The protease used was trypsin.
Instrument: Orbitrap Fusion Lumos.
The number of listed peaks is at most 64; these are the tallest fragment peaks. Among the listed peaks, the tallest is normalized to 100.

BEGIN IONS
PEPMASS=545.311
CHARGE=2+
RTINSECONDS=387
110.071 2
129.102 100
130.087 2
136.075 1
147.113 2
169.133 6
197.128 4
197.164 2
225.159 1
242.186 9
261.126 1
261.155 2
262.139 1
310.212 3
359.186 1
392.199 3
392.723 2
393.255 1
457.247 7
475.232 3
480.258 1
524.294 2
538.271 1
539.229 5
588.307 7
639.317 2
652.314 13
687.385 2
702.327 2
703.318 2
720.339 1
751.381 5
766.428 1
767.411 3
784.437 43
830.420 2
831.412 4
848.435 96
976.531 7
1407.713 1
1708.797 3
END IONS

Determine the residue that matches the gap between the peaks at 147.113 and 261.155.
Observed 114.042, residue mass 114.043, matched to asparagine (N).

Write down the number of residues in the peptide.
Residue count: 9.

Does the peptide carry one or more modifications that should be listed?
Yes. Mods: oxidation on M6.

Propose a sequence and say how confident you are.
{"IKPVLM(+15.99)MNK": "probable, 90%", "IKPVLMM(+15.99)NK": "unlikely, 10%"}
Too few site-determining ions to place the modification firmly.

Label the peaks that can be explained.
147.11 y1, 261.16 y2, 392.20 y3, 539.23 y4, 652.31 y5, 751.38 y6, 848.44 y7, 976.53 y8, 242.19 b2, 129.10 y1-H2O, 130.09 y1-NH3, 475.23 y4-CH4SO, 687.39 y6-CH4SO, 784.44 y7-CH4SO, 831.41 y7-NH3, 480.26 y8-NH3++, 225.16 b2-NH3, 169.13 int(PV-CO), 197.13 int(PV), 261.13 int(LM(+15.99)), 310.21 int(PVL), 457.25 int(PVLM(+15.99)), 702.33 int(PVLM(+15.99)MN)

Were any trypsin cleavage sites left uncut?
No.

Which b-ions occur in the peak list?
b2.

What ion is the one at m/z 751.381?
Peak at m/z 751.381, assigned y6: the last 6 residues (VLMMNK), charge 1+.

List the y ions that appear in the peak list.
y1, y2, y3, y4, y5, y6, y7 and y8.